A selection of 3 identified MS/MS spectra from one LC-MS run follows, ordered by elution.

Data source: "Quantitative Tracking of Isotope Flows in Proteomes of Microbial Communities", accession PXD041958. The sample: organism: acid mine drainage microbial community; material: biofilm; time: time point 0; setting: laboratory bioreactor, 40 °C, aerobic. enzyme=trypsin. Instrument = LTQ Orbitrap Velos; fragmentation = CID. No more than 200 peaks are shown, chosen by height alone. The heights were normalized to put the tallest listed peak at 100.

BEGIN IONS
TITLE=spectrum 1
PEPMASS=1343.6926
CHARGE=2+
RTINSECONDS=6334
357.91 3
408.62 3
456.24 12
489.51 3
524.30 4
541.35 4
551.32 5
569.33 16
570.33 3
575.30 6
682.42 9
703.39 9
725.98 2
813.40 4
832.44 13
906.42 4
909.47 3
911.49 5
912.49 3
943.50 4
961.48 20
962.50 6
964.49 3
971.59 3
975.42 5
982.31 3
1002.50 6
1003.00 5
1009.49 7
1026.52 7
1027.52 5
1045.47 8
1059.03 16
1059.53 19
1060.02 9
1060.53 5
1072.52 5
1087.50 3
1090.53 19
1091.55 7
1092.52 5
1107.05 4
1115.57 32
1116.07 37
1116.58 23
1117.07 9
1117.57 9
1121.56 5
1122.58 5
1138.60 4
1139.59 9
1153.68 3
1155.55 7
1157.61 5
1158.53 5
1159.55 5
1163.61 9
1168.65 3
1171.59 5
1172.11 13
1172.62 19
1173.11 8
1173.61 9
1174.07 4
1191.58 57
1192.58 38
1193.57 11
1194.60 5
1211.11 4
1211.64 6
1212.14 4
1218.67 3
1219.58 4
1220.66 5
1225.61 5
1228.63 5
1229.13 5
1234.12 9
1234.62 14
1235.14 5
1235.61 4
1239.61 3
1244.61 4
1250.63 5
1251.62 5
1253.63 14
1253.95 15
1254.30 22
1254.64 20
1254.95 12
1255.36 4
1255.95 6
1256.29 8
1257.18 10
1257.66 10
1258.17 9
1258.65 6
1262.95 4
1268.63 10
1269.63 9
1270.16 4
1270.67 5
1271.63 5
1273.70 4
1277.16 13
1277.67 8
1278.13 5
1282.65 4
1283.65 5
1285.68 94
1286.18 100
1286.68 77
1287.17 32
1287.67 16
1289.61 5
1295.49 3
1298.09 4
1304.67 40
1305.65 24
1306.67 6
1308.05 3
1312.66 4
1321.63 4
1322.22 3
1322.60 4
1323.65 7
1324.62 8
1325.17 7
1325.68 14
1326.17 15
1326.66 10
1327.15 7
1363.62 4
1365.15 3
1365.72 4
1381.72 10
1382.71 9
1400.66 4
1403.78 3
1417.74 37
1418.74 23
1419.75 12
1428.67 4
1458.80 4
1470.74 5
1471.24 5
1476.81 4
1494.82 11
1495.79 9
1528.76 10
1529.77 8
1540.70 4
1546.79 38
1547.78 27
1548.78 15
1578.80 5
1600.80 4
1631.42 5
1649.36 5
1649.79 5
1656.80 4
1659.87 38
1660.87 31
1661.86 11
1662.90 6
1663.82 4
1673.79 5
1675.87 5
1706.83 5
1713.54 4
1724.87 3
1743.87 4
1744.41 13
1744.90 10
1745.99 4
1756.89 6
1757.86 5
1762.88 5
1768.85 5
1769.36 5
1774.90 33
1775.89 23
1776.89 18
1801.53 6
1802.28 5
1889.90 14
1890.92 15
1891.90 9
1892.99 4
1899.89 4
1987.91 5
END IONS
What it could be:
1. DGGLIIINDDIELLTEEEKEDLAK as its M+1 isotope	confident
Chemical formula: C116H193N27O45; Theoretical neutral mass: 2684.3644 Da; Explained intensity: 63%; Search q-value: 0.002
Fragment matches:
b5: 456.24
b6-H2O: 551.32
b6: 569.33
y5: 575.30
b7: 682.42
y6: 703.39
y7: 832.44
b9: 911.49
b9+i: 912.49
y8: 961.48
y17²⁺: 1002.50
y17²⁺+i: 1003.00
b10-NH3: 1009.49
b10: 1026.52
b10+i: 1027.52
y18²⁺: 1059.03
y18²⁺+i: 1059.53
y9-H2O: 1072.52
y9: 1090.53
y19-NH3²⁺: 1107.05
y19²⁺: 1115.57
y19²⁺+i: 1116.07
y19²⁺+2i: 1116.58
y19²⁺+3i: 1117.07
b11-H2O: 1121.56
b11-NH3: 1122.58
b11: 1139.59
y20-NH3²⁺: 1163.61
y20²⁺: 1172.11
y10: 1191.58
y10+i: 1192.58
y10+2i: 1193.57
b22-H2O²⁺: 1225.61
b12-H2O: 1250.63
b12-NH3: 1251.62
y22²⁺: 1257.18
b12: 1268.63
b12+i: 1269.63
b23²⁺: 1270.16
b23²⁺+i: 1270.67
y23-NH3²⁺: 1277.16
y23-NH3²⁺+i: 1277.67
y23²⁺: 1285.68
y23²⁺+i: 1286.18
y23²⁺+2i: 1286.68
y23²⁺+3i: 1287.17
y11: 1304.67
b13: 1381.72
y12: 1417.74
y12+i: 1418.74
y12+2i: 1419.75
b14-H2O: 1476.81
b14: 1494.82
y13-H2O: 1528.76
y13-H2O+i: 1529.77
y13: 1546.79
y13+i: 1547.78
y13+2i: 1548.78
b15-NH3: 1578.80
y14: 1659.87
y14+i: 1660.87
y14+2i: 1661.86
b16: 1724.87
y15-H2O: 1756.89
y15-NH3: 1757.86
y15: 1774.90
y15+i: 1775.89
y15+2i: 1776.89
y16: 1889.90
y16+i: 1890.92

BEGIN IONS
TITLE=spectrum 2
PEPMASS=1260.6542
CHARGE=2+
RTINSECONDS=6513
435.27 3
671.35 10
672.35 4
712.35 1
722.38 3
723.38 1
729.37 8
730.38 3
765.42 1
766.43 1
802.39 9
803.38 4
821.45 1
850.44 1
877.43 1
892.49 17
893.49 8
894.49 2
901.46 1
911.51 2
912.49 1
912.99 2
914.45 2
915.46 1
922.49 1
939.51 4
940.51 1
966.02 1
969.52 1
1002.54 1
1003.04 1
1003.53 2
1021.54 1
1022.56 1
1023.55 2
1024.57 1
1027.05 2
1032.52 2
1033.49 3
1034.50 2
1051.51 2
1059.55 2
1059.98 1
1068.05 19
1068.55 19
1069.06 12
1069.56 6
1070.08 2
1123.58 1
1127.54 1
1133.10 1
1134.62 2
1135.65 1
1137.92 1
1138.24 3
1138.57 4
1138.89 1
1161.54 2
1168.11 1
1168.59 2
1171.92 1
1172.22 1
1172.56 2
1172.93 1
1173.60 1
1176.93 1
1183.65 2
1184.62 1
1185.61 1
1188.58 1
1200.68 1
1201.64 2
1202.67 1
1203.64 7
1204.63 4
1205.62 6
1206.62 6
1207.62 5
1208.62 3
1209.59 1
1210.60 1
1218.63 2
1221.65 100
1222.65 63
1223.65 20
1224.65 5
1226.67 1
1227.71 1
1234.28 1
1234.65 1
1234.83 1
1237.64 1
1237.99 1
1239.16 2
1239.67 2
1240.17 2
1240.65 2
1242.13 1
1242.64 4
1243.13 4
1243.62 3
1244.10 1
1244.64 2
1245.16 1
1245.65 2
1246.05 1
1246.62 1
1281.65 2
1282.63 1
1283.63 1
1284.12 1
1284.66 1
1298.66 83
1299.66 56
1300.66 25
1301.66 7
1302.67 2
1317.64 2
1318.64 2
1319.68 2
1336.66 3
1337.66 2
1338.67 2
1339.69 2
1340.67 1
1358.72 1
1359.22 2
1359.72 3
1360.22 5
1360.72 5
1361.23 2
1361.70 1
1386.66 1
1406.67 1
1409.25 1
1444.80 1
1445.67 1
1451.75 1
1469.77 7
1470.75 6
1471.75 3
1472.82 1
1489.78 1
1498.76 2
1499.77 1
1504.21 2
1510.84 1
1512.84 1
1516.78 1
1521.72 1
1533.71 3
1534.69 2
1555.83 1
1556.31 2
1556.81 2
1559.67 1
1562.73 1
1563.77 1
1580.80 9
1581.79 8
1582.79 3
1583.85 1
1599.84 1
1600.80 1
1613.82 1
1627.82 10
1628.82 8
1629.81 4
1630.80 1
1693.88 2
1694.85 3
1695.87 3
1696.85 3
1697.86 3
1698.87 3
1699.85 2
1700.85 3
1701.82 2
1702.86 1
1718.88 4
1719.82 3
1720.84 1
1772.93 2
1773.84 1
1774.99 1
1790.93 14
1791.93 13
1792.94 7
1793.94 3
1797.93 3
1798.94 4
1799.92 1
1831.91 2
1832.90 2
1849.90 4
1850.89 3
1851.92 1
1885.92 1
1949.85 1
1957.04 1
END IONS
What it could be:
1. LAAQ[Deamidated]MGRPLPFDSLEAVSAEIFR as its M+1 isotope	probable
Chemical formula: C113H179N29O34S; Theoretical neutral mass: 2518.2890 Da; Explained intensity: 66%
Fragment matches:
y3: 435.27
b7-NH3: 712.35
y6: 722.38
y6+i: 723.38
b7: 729.37
b7+i: 730.38
y7: 821.45
y8: 892.49
y8+i: 893.49
a9: 911.51
b9-NH3: 922.49
b9: 939.51
b9+i: 940.51
y18²⁺: 1002.54
y18²⁺+i: 1003.04
y9: 1021.54
y19-NH3²⁺: 1059.55
y19²⁺: 1068.05
y19²⁺+i: 1068.55
y19²⁺+2i: 1069.06
y19²⁺+3i: 1069.56
y20-H2O²⁺: 1123.58
y10: 1134.62
y21²⁺: 1168.11
b11: 1183.65
y11-H2O: 1203.64
y11-H2O+i: 1204.63
y11: 1221.65
y11+i: 1222.65
y11+2i: 1223.65
y11+3i: 1224.65
b12: 1298.66
b12+i: 1299.66
b12+2i: 1300.66
b12+3i: 1301.66
y12: 1336.66
y12+i: 1337.66
y12+2i: 1338.67
b14: 1498.76
b14+i: 1499.77
y14-NH3: 1563.77
y14: 1580.80
b15: 1627.82
b15+i: 1628.82
b15+2i: 1629.81
b15+3i: 1630.80
y15: 1693.88
y16-H2O: 1772.93
y16: 1790.93
y16+i: 1791.93
y16+2i: 1792.94
y16+3i: 1793.94
b17: 1797.93
b17+i: 1798.94

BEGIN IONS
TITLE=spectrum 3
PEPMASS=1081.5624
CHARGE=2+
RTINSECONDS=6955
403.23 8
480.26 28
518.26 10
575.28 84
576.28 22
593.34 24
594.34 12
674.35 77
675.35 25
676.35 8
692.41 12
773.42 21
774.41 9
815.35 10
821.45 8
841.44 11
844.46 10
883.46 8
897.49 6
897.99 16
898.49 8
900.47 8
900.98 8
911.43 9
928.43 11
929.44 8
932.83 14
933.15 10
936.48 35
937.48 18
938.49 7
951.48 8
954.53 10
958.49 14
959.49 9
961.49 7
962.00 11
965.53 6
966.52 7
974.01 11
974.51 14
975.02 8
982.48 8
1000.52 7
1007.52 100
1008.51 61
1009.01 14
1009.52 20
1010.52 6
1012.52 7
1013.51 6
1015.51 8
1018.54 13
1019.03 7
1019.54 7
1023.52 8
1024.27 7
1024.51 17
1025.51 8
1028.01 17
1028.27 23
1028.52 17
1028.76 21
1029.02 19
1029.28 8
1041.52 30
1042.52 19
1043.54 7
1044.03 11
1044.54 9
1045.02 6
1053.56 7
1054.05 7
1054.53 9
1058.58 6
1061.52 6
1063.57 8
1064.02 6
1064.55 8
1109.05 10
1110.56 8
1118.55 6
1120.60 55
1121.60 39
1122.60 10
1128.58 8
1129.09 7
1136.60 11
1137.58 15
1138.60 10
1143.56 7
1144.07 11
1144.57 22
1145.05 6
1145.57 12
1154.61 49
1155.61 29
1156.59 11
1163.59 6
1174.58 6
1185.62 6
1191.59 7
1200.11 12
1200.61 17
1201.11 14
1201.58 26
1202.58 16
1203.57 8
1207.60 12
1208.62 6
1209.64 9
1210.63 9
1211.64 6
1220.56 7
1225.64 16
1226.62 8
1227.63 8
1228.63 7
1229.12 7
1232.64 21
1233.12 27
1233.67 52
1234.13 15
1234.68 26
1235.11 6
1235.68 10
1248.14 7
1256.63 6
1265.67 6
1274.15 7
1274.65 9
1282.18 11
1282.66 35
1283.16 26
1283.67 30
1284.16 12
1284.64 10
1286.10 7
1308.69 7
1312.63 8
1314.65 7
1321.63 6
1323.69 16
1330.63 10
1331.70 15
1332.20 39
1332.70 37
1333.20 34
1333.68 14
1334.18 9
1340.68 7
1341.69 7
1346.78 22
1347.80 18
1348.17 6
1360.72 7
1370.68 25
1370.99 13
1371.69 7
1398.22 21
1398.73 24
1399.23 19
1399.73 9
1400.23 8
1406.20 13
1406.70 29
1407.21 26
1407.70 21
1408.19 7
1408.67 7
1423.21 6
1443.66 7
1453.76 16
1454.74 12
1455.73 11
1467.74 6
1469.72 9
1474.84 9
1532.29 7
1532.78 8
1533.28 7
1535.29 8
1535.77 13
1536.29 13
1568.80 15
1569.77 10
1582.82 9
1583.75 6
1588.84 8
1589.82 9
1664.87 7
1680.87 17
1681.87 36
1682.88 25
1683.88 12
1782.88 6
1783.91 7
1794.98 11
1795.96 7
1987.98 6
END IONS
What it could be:
1. DVTQENGALLIADEVITGFR as its M+1 isotope	confident
Chemical formula: C94H153N25O33; Theoretical neutral mass: 2160.1063 Da; Explained intensity: 32%; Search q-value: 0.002
Fragment matches:
y4: 480.26
y5: 593.34
y5+i: 594.34
y6: 692.41
b8: 815.35
y7: 821.45
b9: 928.43
b9+i: 929.44
y8: 936.48
y8+i: 937.48
y8+2i: 938.49
y18²⁺: 974.01
y18²⁺+i: 974.51
y18²⁺+2i: 975.02
y9: 1007.52
y9+i: 1008.51
y9+2i: 1009.52
y9+3i: 1010.52
b10-H2O: 1023.52
b10-NH3: 1024.51
b10-NH3+i: 1025.51
b10: 1041.52
b10+i: 1042.52
y10: 1120.60
y10+i: 1121.60
y10+2i: 1122.60
b11-H2O: 1136.60
b11-NH3: 1137.58
b11: 1154.61
b11+i: 1155.61
b12-NH3: 1208.62
b12: 1225.64
y11: 1233.67
y11+i: 1234.68
y11+2i: 1235.68
b13: 1340.68
b13+i: 1341.69
y12: 1346.78
b14: 1469.72
y14: 1474.84
b15: 1568.80
b16: 1681.87
b16+i: 1682.88
b16+2i: 1683.88